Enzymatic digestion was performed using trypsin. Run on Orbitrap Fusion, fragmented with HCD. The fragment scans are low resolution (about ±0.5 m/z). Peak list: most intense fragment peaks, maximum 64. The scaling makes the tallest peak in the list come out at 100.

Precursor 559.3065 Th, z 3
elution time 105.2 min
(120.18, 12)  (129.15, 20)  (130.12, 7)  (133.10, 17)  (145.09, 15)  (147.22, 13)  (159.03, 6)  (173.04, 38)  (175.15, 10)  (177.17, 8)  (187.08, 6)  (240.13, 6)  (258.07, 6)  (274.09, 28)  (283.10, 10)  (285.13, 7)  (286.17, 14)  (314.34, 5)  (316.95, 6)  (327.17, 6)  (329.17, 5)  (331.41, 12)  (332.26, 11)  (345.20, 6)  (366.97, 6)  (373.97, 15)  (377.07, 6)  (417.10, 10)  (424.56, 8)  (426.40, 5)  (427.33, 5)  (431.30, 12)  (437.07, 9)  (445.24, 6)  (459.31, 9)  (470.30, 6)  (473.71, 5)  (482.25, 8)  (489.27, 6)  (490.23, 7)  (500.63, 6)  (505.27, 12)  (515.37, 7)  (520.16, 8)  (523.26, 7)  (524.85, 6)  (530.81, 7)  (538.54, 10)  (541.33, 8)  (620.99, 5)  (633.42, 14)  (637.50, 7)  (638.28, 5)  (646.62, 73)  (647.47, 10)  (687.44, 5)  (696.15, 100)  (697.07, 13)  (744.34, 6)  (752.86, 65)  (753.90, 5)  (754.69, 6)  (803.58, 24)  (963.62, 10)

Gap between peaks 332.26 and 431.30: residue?
The gap amounts to 99.04; the matching residue is valine (V) at residue mass 99.07.

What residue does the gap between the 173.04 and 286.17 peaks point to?
Taking the difference yields 113.13, in agreement with leucine or isoleucine (L/I), residue mass 113.08.

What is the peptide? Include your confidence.
(carb)-EIVSELDRFIVGQK
ID confidence: 0.90
Runners-up: none

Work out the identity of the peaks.
147.22 -> y1 | 332.26 -> y3 | 431.30 -> y4 | 538.54 -> y9^2+ | 646.62 -> y11^2+ | 696.15 -> y12^2+ | 752.86 -> y13^2+ | 173.04 -> b1 | 286.17 -> b2 | 129.15 -> y1-H2O | 145.09 -> a1 | 120.18 -> F immonium